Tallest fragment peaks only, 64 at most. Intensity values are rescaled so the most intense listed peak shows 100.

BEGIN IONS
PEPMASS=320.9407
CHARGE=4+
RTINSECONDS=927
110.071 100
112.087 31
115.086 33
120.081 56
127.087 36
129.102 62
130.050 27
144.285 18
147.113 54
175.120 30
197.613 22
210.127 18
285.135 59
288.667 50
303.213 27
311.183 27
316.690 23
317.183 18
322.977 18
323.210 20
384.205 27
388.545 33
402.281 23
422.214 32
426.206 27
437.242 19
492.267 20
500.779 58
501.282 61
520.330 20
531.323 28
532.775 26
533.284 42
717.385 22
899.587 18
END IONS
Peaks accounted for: [(147.11, "y1 +K"), (303.21, "y2 +R"), (402.28, "y3 +V"), (531.32, "y4 +E"), (316.69, "y5 2+ +T"), (311.18, "b3 +GPR"), (129.10, "y1-H2O"), (127.09, "a2"), (112.09, "immonium R-NH3")]
Candidate peptides: {"GPRPQLTEVRK": 0.99}
PTMs: none | Formula: C55H97N19O16 | Error: -1.8 ppm | Bonds covered: 6 of 10 | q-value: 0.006 | From protein: Tetratricopeptide repeat protein 7B (Ttc7b, E9Q6P5) | Organism: Mus musculus | Observed mass: 1279.734 Da

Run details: Species listed for the study: Homo sapiens and Mus musculus. Experimental condition: strain: C57BL/6; material: cerebellum; genotype: wild type; extract: whole tissue lysate (8 M urea); method: Orbitrap Exploris 480. Enzymatic digestion was performed using trypsin. Method used for fragmentation: HCD.